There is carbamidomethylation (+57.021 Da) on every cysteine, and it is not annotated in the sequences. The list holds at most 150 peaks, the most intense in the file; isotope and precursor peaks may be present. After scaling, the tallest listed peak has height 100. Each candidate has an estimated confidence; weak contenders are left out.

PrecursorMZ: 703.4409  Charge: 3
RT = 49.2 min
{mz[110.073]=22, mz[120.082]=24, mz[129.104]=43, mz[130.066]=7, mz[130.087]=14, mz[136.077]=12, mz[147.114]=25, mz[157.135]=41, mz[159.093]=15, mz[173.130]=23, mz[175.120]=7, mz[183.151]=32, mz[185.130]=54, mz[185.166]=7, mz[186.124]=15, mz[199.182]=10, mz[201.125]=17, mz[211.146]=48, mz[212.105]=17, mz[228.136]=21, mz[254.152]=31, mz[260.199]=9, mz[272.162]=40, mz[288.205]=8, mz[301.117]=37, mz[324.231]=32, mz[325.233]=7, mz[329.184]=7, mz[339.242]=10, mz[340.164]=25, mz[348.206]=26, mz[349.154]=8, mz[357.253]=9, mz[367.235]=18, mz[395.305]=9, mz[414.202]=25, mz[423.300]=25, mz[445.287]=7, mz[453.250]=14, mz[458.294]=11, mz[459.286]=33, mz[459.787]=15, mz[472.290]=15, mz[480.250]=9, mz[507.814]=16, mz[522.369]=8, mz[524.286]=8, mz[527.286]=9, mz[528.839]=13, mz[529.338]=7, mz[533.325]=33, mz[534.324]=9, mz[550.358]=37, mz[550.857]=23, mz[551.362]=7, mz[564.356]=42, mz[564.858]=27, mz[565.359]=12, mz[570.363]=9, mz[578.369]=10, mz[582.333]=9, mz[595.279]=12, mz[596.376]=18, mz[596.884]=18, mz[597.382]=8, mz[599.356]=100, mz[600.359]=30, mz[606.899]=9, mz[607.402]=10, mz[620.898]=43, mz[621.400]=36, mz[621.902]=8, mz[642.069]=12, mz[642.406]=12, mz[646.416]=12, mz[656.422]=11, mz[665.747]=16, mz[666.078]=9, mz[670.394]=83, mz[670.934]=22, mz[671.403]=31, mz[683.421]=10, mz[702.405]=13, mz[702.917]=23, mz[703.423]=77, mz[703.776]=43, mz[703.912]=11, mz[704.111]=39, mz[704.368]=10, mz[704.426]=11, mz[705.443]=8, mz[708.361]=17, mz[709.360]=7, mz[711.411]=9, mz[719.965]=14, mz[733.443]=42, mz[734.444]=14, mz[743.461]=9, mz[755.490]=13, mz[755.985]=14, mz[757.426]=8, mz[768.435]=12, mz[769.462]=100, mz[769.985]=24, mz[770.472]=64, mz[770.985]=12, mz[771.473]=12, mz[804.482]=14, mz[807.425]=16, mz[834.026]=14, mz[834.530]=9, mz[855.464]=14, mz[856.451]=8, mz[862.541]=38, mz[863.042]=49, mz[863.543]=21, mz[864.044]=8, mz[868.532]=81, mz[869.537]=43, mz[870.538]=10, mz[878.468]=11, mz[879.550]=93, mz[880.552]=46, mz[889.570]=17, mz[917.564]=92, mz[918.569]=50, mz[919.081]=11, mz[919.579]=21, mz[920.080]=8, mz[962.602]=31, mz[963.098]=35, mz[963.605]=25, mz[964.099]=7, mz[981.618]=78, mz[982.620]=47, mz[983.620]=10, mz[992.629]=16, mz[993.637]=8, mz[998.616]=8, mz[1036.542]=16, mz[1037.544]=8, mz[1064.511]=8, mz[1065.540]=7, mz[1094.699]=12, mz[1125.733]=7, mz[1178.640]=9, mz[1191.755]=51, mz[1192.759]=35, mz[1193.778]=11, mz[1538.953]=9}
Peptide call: LASLGKPLHPLLVVAPNQLK (99%)
Mass error: +6.0 ppm
Protein's organism: Homo sapiens
Order not shown by the fragments: P7-H9, P16-Q18
Marked peaks: 110.07 is imm H, 129.10 is y1-H2O, 130.09 is y1-NH3, 147.11 is y1, 157.14 is a2, 173.13 is internal SL-CO, 183.15 is internal PL-CO, 185.13 is b2, 186.12 is internal GK, 201.13 is internal SL, 211.15 is internal PL, 212.11 is internal PN, 254.15 is b3-H2O, 260.20 is y2, 272.16 is b3, 324.23 is internal PLL, 325.23 is internal PLL M+1, 329.18 is internal ASLG, 339.24 is internal KPL, 340.16 is internal PNQ, 348.21 is internal PLH, 367.24 is b4-H2O, 423.30 is internal PLLV, 453.25 is internal PNQL, 459.29 is b9^2, 459.79 is b9^2 M+1, 507.81 is b10^2, 522.37 is internal PLLVV, 564.36 is b11^2, 564.86 is b11^2 M+1, 565.36 is b11^2 M+2, 570.36 is b6, 582.33 is y5-NH3, 596.38 is y11^2, 599.36 is y5, 600.36 is y5 M+1, 620.90 is b12^2, 621.40 is b12^2 M+1, 621.90 is b12^2 M+2, 642.07 is y18^3, 642.41 is y18^3 M+1, 665.75 is y19^3, 666.08 is y19^3 M+1, 670.39 is y6, 671.40 is y6 M+1, 719.97 is b14^2, 755.49 is b15^2, 755.99 is b15^2 M+1, 769.46 is y7, 769.99 is y14^2, 770.47 is y7 M+1, 771.47 is y7 M+2, 834.03 is y15^2, 834.53 is y15^2 M+1, 862.54 is y16^2, 863.04 is y16^2 M+1, 863.54 is y16^2 M+2, 864.04 is y16^2 M+3, 868.53 is y8, 869.54 is y8 M+1, 870.54 is y8 M+2, 889.57 is a9, 917.56 is b9, 918.57 is b9 M+1, 919.58 is b9 M+2, 962.60 is y18^2, 963.10 is y18^2 M+1, 963.61 is y18^2 M+2, 964.10 is y18^2 M+3, 981.62 is y9, 982.62 is y9 M+1, 983.62 is y9 M+2, 1094.70 is y10, 1191.76 is y11, 1192.76 is y11 M+1, 1538.95 is y14

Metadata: Sample from Homo sapiens. The experiment used HCD for fragmentation.